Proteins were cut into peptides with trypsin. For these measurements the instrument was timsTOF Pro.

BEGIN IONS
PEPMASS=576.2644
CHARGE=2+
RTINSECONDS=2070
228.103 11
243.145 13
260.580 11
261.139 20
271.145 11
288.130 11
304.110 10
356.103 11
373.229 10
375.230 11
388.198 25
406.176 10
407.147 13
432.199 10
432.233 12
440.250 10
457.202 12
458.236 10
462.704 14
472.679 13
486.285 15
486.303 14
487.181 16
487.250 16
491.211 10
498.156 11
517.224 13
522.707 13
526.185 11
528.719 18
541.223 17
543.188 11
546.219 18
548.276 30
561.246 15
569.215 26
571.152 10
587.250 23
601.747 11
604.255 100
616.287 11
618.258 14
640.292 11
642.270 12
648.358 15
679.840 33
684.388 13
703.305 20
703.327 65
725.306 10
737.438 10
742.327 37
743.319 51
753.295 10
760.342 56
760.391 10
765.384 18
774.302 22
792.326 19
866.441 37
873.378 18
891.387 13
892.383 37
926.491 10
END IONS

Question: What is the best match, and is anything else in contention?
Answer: SESSNVVGMIE, fairly confident, 95%

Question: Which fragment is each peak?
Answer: y2 at 261.139, y5 at 548.276, b3 at 304.110, b6 at 604.255, b7 at 703.327, b8 at 760.342, b9 at 891.387, b5-H2O at 487.181, b8-H2O at 742.327, b8-NH3 at 743.319, b9-H2O at 873.378

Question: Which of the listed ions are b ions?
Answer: b3, b6, b7, b8 and b9.

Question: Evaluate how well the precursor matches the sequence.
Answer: We calculate m/z 576.2661, so the error is -2.9 ppm.